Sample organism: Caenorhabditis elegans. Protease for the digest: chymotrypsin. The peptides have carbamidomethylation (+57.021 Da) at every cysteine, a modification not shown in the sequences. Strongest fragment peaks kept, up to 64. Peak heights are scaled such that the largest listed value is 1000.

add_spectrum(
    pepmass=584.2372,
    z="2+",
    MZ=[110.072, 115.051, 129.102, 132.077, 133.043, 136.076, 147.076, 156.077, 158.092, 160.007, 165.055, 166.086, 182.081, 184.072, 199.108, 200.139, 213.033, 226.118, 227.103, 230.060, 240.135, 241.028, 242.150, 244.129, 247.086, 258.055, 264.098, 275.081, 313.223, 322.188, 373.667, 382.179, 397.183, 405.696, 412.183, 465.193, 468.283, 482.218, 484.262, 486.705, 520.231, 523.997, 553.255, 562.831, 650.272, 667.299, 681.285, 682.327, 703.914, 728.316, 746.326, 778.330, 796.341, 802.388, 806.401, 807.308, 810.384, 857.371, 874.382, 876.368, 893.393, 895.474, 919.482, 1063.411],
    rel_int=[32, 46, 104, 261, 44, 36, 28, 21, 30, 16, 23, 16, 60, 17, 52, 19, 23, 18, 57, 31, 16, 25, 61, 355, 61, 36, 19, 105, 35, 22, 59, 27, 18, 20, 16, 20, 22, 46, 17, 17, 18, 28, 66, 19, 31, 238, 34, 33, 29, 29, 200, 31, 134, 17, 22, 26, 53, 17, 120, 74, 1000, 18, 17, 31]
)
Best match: NCPENACRF
Probability: 99%
PTMs: only the fixed ones
Molecular formula: C46H70N16O16S2
Error: +0.1 ppm
Intensity explained: 49%
Bond coverage: 7 of 8
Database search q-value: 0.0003
Protein: Zinc phosphodiesterase ELAC protein 2 homolog (hoe-1, O44476)
Residues: 127-135
Protein's organism: Caenorhabditis elegans
Assigned peaks: [(133.04, "imm(C(cam))"), (166.09, "y1"), (199.11, "internal PE-CO"), (227.10, "internal PE"), (247.09, "a2"), (258.06, "b2-NH3"), (275.08, "b2"), (322.19, "y2"), (412.18, "internal PENA"), (465.19, "y3-NH3"), (482.22, "y3"), (553.26, "y4"), (650.27, "y5-NH3"), (667.30, "y5"), (728.32, "internal PENACR"), (778.33, "y6-H2O"), (796.34, "y6"), (876.37, "y7-NH3"), (893.39, "y7")]